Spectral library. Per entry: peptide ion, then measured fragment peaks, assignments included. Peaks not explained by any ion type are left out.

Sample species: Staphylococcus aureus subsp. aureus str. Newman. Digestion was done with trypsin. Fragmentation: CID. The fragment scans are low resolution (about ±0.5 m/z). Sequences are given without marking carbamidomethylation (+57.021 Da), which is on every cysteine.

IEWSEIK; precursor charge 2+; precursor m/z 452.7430
    662.4 1000 y5
    243.1 287 b2
    215.1 184 a2
    443.8 145 p-H2O²⁺
    791.5 140 y6
    476.3 60 y4
    260.2 49 y2
    663.4 27 y5+i
    627.4 25 b5-H2O
    758.4 22 b6
    429.3 22 b3
Probability: 99%

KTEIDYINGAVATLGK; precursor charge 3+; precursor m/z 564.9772
    489.2 1000 y5 or b8²⁺
    588.4 636 y6
    732.8 498 y14²⁺
    750.4 482 b6
    745.5 370 b14²⁺
    830.5 364 y9
    716.5 305 y8
    418.2 250 y4
    863.5 241 b7
    415.7 235 y9²⁺
    589.3 210 y6+i
Probability: 99%

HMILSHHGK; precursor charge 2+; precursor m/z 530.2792
    521.3 1000 p-H2O²⁺
    791.5 830 y7
    269.1 439 b2
    678.4 376 y6
    922.6 229 y8
    792.5 199 y7+i
    457.4 187 b8²⁺
    461.7 171 y8²⁺
    565.4 167 y5
    364.2 159 b3-H2O
    856.5 152 b7
    773.6 135 y7-H2O
    341.2 131 y3
    923.6 124 y8+i
    429.0 121 b7²⁺
    382.3 97 b3
    719.3 94 b6
    495.3 92 b4
    660.5 69 y6-H2O
    478.4 67 y4
    701.5 61 b6-H2O
    679.5 57 y6+i
    564.4 42 b5-H2O
    452.9 38 y8-H2O²⁺
    241.2 37 a2
Probability: 99%